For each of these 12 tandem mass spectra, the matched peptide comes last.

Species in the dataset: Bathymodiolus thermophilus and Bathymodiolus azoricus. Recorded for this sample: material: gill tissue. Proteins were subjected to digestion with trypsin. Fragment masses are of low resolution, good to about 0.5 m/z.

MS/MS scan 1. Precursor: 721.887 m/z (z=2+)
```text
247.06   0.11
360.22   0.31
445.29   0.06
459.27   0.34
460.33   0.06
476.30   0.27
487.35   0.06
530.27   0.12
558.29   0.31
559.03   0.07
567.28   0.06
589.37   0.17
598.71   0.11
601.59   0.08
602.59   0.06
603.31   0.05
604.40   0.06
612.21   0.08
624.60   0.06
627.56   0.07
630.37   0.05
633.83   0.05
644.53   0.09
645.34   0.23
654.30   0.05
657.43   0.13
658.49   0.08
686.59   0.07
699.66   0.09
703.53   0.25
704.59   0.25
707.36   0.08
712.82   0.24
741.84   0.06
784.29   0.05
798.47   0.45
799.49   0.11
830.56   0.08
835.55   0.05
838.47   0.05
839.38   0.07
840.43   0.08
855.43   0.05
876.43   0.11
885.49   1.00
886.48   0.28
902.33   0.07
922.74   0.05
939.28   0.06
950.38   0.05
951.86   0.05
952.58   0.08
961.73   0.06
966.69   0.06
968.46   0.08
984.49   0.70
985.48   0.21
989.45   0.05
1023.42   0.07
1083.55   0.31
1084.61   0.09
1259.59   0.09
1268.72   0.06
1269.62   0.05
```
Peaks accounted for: 247.06 b2, 360.22 b3, 459.27 b4, 460.33 b4 M+1, 487.35 y5, 530.27 a5, 558.29 b5, 645.34 b6, 712.82 prec-H2O++, 798.47 y8, 799.49 y8 M+1, 839.38 b8-H2O, 840.43 b8-NH3, 885.49 y9, 886.48 y9 M+1, 966.69 y10-H2O, 984.49 y10, 985.48 y10 M+1, 1083.55 y11, 1084.61 y11 M+1, 1268.72 b13, 1269.62 b13 M+1
Likeliest peptide: DMIVVSPDVGGVVR
Est. probability: 99%
Monoisotopic mass: 1441.7599 Da; Share of listed intensity explained: 60%; Bond coverage: 7 of 13

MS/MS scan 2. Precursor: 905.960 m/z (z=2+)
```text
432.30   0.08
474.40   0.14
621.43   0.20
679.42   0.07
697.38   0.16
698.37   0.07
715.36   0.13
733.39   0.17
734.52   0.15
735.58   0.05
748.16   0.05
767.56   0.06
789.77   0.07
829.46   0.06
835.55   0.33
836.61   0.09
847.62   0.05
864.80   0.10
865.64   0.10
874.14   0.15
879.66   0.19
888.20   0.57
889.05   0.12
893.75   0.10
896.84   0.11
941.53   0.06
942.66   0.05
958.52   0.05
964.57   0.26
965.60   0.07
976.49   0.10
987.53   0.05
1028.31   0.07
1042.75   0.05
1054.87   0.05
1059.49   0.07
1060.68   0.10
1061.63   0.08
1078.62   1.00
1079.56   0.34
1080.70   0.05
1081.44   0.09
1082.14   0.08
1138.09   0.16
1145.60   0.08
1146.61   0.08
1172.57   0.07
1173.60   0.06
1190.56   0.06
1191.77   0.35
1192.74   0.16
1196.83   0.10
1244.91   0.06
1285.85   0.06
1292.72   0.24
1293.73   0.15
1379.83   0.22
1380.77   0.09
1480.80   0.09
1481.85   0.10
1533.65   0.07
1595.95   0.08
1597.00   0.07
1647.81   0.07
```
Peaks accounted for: 432.30 b4, 474.40 y4, 621.43 y5, 715.36 b7-H2O, 733.39 b7, 734.52 y6, 735.58 y6 M+1, 829.46 b8-H2O, 835.55 y7, 836.61 y7 M+1, 847.62 b8, 896.84 prec-H2O++, 958.52 b9-H2O, 964.57 y8, 965.60 y8 M+1, 976.49 b9, 1059.49 b10-H2O, 1060.68 y9-H2O, 1078.62 y9, 1079.56 y9 M+1, 1172.57 b11-H2O, 1190.56 b11, 1191.77 y10, 1192.74 y10 M+1, 1292.72 y11, 1293.73 y11 M+1, 1379.83 y12, 1380.77 y12 M+1, 1480.80 y13, 1481.85 y13 M+1, 1533.65 b14-H2O, 1595.95 y14, 1597.00 y14 M+1, 1647.81 b15-NH3
Likeliest peptide: SQDTSTLNETLM[Oxidation]TLLK
Est. probability: 99%
Monoisotopic mass: 1809.9030 Da; Share of listed intensity explained: 64%; Bond coverage: 11 of 15

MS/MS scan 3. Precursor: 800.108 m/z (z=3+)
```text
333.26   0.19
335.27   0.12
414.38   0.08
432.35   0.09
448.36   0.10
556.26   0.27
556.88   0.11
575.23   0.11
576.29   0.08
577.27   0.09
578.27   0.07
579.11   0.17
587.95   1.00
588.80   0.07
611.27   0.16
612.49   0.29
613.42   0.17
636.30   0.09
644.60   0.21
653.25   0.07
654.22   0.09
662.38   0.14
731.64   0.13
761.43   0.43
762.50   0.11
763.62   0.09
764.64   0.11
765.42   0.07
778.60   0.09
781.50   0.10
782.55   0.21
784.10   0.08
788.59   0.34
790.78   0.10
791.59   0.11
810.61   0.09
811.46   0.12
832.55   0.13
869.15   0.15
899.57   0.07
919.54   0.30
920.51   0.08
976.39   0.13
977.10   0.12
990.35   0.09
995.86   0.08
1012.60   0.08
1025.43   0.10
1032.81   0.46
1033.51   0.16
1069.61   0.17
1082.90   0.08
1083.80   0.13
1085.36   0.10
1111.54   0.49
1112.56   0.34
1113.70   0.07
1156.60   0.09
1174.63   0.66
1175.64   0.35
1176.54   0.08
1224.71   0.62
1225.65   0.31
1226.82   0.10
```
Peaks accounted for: 335.27 y3, 448.36 y4, 587.95 y12++, 644.60 y13++, 662.38 y6, 731.64 b14-H2O++, 761.43 y7, 762.50 y7 M+1, 784.10 b15++, 810.61 b16-H2O++, 811.46 b7, 832.55 y8, 869.15 b17++, 899.57 y18-H2O++, 919.54 y9, 920.51 y9 M+1, 1012.60 b9, 1032.81 b20++, 1082.90 b21++, 1111.54 b10, 1112.56 b10 M+1, 1156.60 y12-H2O, 1174.63 y12, 1175.64 y12 M+1, 1224.71 b11, 1225.65 b11 M+1
Likeliest peptide: LVIEQEVSNVLPSASAVDVITSK
Est. probability: 99%
Monoisotopic mass: 2397.3003 Da; Share of listed intensity explained: 59%; Bond coverage: 11 of 22

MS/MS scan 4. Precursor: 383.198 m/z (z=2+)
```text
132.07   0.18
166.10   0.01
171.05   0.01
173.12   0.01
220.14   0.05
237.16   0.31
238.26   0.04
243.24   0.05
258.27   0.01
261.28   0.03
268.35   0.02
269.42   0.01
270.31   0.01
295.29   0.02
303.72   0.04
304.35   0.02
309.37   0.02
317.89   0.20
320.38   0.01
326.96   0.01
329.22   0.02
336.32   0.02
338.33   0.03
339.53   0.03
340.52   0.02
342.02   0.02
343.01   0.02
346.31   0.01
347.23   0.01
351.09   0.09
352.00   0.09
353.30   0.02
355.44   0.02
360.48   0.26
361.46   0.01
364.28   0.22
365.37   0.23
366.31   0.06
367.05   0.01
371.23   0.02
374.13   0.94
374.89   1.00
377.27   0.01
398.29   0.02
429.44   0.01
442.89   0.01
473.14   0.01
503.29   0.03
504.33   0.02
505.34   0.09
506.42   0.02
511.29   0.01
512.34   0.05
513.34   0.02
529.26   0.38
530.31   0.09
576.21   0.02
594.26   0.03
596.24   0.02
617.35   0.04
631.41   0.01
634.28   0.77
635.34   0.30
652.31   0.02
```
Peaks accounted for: 132.07 y1, 220.14 b2-NH3, 237.16 b2, 261.28 y2, 317.89 b6++, 374.13 prec-H2O++, 505.34 b5, 506.42 b5 M+1, 529.26 y5, 530.31 y5 M+1, 617.35 b6-NH3, 634.28 b6, 635.34 b6 M+1
Likeliest peptide: VHPGNEI
Est. probability: 95%
Monoisotopic mass: 764.3817 Da; Share of listed intensity explained: 55%; Bond coverage: 3 of 6

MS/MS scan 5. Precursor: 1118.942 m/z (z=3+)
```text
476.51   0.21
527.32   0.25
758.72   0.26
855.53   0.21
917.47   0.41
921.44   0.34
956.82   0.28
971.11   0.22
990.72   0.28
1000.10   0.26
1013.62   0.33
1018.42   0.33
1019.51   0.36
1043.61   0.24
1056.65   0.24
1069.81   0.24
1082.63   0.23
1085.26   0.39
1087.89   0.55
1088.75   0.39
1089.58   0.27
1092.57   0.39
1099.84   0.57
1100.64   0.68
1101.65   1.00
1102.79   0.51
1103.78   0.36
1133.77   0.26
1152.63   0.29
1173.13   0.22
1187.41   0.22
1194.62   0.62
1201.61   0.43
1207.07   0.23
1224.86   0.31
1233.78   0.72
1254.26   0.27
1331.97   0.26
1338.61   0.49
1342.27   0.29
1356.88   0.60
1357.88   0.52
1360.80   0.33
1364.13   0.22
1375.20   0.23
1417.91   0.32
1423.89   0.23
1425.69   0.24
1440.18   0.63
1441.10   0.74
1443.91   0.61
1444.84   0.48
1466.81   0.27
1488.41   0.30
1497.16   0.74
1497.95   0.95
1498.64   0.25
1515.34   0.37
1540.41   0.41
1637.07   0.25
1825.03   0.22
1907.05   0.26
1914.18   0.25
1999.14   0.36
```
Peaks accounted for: 476.51 y4, 855.53 b18-H2O++ or b9-NH3, 917.47 y8, 921.44 b19++, 956.82 y19++ or b20++, 1000.10 b21++, 1013.62 y20++, 1018.42 y9, 1133.77 b24++, 1201.61 b12, 1356.88 y13, 1357.88 y13 M+1, 1425.69 b15-H2O or y14-H2O, 1440.18 b30++, 1443.91 y14, 1444.84 y14 M+1, 1497.16 b31++, 1515.34 y31++, 1999.14 b21
Likeliest peptide: LVLMGSGTITDIAGNVANLASPVAATNTIIIDTK
Est. probability: 90%
Monoisotopic mass: 3353.8116 Da; Share of listed intensity explained: 31%; Bond coverage: 11 of 33

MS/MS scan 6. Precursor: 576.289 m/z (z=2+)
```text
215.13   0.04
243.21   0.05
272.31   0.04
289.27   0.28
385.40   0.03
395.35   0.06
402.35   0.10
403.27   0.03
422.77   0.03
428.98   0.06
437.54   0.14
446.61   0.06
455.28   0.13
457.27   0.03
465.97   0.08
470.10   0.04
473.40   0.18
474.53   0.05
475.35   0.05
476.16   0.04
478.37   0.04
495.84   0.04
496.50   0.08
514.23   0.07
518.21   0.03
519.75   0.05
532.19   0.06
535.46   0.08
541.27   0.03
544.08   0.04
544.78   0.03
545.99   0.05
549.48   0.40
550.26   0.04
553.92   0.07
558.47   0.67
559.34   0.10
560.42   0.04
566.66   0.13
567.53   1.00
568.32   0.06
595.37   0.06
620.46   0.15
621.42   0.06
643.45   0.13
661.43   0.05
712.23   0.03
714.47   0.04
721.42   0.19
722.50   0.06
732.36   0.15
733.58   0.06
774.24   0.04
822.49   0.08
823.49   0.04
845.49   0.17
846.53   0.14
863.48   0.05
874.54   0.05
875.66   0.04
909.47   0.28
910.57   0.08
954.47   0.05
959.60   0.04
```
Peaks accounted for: 215.13 a2, 243.21 b2, 272.31 y2-NH3, 289.27 y2, 402.35 y3, 455.28 y8++ or y4-H2O, 473.40 y4, 474.53 y4 M+1, 567.53 prec-H2O++, 620.46 y5, 621.42 y5 M+1, 661.43 b6-H2O, 721.42 y6, 732.36 b7-H2O, 822.49 y7, 823.49 y7 M+1, 845.49 b8-H2O, 863.48 b8, 909.47 y8, 910.57 y8 M+1, 959.60 b9-H2O
Likeliest peptide: ELSTTM[Oxidation]ALNR
Est. probability: 99%
Monoisotopic mass: 1150.5652 Da; Share of listed intensity explained: 48%; Bond coverage: 7 of 9

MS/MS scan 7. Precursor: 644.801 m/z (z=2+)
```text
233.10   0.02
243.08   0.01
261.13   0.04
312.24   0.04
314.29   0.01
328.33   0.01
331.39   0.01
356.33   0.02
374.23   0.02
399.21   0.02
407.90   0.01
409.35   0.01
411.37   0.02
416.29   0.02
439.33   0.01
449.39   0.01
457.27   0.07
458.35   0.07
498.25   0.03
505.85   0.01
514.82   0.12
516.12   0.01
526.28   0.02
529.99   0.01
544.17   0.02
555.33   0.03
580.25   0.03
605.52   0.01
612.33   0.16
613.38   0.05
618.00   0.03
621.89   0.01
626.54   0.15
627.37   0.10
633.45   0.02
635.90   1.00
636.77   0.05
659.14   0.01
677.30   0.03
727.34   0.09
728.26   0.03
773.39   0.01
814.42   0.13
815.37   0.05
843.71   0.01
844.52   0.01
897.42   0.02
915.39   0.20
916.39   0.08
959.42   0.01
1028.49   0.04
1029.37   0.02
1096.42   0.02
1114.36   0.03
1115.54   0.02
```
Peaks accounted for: 233.10 a2, 261.13 b2, 312.24 y2, 374.23 b3, 411.37 y3, 457.27 b4-H2O, 498.25 y4, 514.82 y10++, 555.33 y5, 580.25 y11++, 612.33 y6, 613.38 y6 M+1, 635.90 prec-H2O++, 677.30 b6, 727.34 y7, 728.26 y7 M+1, 814.42 y8, 815.37 y8 M+1, 915.39 y9, 916.39 y9 M+1, 1028.49 y10, 1029.37 y10 M+1, 1114.36 b11, 1115.54 b11 M+1
Likeliest peptide: EMITSDGGSVHR
Est. probability: 99%
Monoisotopic mass: 1287.5877 Da; Share of listed intensity explained: 76%; Bond coverage: 11 of 11

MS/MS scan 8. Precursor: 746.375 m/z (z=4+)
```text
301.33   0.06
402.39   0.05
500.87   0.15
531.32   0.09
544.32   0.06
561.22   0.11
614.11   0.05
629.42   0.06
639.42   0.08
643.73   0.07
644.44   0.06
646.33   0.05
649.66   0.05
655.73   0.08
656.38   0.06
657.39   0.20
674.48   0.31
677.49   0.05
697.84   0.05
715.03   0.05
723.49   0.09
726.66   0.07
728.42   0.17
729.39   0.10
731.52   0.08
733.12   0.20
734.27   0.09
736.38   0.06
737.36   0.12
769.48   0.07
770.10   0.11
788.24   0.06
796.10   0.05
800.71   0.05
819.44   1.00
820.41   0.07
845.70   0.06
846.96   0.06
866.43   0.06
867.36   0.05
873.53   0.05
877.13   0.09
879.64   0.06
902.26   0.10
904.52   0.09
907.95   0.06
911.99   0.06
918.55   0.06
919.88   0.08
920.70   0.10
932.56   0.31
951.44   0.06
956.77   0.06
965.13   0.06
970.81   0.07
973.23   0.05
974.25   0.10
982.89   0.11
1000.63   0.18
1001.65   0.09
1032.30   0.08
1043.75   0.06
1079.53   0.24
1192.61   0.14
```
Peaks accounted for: 500.87 y9++, 544.32 y5-H2O, 677.49 y6, 723.49 b15++, 728.42 a8, 769.48 y14++, 819.44 y15++, 919.88 y17++, 982.89 b20-H2O++, 1000.63 y9, 1001.65 y9 M+1
Likeliest peptide: DGSNAPITLSSTSITYDTSAPILDITSNK
Est. probability: 90%
Monoisotopic mass: 2981.4717 Da; Share of listed intensity explained: 30%; Bond coverage: 5 of 28

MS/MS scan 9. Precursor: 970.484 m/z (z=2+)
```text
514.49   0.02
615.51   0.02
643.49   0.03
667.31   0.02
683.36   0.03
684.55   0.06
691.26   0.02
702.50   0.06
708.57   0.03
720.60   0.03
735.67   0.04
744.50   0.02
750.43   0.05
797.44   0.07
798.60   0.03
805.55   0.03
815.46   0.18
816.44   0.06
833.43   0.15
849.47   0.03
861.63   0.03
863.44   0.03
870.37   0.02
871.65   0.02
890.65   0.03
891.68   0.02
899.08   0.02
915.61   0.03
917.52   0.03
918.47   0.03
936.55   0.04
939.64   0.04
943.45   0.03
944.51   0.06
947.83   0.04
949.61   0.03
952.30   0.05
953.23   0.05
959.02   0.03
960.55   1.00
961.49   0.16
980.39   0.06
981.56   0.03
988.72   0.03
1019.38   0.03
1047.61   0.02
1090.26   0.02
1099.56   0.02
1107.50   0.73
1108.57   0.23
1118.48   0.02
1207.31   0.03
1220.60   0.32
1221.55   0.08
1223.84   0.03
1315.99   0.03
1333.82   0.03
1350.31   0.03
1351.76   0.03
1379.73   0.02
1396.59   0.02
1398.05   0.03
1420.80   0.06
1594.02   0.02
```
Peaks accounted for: 750.43 y6, 815.46 b8-H2O, 816.44 b8-H2O M+1, 833.43 b8, 863.44 y7, 943.45 y8-NH3, 960.55 y8, 980.39 b9, 981.56 b9 M+1, 1107.50 y9, 1108.57 y9 M+1, 1220.60 y10, 1221.55 y10 M+1, 1333.82 y11, 1420.80 y12
Likeliest peptide: AEFATSLLFPLNMESNR
Est. probability: 99%
Monoisotopic mass: 1938.9509 Da; Share of listed intensity explained: 64%; Bond coverage: 7 of 16

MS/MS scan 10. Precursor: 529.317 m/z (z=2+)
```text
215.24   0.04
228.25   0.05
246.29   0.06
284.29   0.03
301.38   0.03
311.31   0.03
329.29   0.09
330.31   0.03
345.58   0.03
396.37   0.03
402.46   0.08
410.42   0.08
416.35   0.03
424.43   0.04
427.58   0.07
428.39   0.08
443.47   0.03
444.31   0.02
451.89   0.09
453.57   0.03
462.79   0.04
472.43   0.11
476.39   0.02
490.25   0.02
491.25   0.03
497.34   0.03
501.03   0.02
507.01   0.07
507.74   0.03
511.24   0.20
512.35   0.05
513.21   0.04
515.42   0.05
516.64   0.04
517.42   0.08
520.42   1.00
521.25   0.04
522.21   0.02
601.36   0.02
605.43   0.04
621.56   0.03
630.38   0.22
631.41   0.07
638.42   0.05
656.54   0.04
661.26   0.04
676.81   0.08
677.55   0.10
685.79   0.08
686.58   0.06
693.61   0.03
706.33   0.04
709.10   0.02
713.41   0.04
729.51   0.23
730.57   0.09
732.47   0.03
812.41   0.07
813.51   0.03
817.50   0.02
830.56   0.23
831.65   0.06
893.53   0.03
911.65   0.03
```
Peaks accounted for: 246.29 y2, 301.38 a4, 311.31 b4-H2O, 329.29 b4, 402.46 y4, 410.42 b5-H2O, 428.39 b5, 472.43 y9++, 520.42 prec-H2O++, 630.38 y6, 631.41 y6 M+1, 638.42 b7-H2O, 656.54 b7, 713.41 b8, 729.51 y7, 730.57 y7 M+1, 830.56 y8, 831.65 y8 M+1, 893.53 b10-H2O, 911.65 b10
Likeliest peptide: GGLTVDIGVVK
Est. probability: 99%
Monoisotopic mass: 1056.6179 Da; Share of listed intensity explained: 57%; Bond coverage: 8 of 10

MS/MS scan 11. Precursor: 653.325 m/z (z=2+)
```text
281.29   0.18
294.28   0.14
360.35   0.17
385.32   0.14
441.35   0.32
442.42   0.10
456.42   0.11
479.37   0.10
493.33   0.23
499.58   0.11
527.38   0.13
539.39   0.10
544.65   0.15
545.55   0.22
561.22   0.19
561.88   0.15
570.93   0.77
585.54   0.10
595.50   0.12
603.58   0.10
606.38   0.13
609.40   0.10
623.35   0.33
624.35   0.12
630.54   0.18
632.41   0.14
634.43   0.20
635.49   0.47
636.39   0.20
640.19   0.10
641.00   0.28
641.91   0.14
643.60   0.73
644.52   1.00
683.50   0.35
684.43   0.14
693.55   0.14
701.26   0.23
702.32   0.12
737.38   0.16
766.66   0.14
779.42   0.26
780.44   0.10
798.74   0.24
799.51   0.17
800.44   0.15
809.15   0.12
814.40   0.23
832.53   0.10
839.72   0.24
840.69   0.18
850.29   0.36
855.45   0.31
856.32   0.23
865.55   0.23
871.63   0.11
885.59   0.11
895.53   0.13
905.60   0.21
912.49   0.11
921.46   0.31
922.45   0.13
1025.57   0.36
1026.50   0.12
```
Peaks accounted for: 281.29 y2, 385.32 b4, 456.42 b5, 527.38 b6, 570.93 b12++, 623.35 y6, 624.35 y6 M+1, 644.52 prec-H2O++, 683.50 b7, 684.43 b7 M+1, 779.42 y7, 850.29 y8, 855.45 b9, 912.49 b10, 921.46 y9, 922.45 y9 M+1, 1025.57 b11, 1026.50 b11 M+1
Likeliest peptide: ALAEAARDGGLDF
Est. probability: 99%
Monoisotopic mass: 1304.6361 Da; Share of listed intensity explained: 39%; Bond coverage: 8 of 12

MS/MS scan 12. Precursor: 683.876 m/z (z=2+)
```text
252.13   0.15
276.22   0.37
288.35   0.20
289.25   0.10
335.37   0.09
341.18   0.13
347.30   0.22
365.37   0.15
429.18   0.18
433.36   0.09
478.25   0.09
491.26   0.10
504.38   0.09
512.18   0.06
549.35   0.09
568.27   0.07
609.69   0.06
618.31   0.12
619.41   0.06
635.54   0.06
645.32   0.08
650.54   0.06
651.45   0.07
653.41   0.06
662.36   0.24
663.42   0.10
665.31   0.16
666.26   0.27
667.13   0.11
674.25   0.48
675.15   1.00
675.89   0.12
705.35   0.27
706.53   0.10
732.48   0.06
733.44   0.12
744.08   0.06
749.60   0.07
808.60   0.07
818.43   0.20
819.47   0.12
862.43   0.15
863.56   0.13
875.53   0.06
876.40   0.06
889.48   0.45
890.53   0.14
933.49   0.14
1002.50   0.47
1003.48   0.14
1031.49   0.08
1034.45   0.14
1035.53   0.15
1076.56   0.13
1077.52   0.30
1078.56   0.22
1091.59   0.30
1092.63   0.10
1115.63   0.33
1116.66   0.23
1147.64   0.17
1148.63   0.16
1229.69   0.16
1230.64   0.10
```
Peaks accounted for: 252.13 b2, 276.22 y2, 478.25 b4, 504.38 y4, 549.35 b5, 618.31 y5, 619.41 y5 M+1, 645.32 b6-NH3, 662.36 b6, 663.42 b6 M+1, 675.15 prec-H2O++, 705.35 y6, 706.53 y6 M+1, 732.48 b7-NH3, 749.60 b7, 818.43 y7, 819.47 y7 M+1, 889.48 y8, 890.53 y8 M+1, 1002.50 y9, 1003.48 y9 M+1, 1091.59 b10, 1092.63 b10 M+1, 1115.63 y10, 1116.66 y10 M+1, 1229.69 y11, 1230.64 y11 M+1
Likeliest peptide: HNIIAISNIDTR
Est. probability: 99%
Monoisotopic mass: 1365.7365 Da; Share of listed intensity explained: 53%; Bond coverage: 9 of 11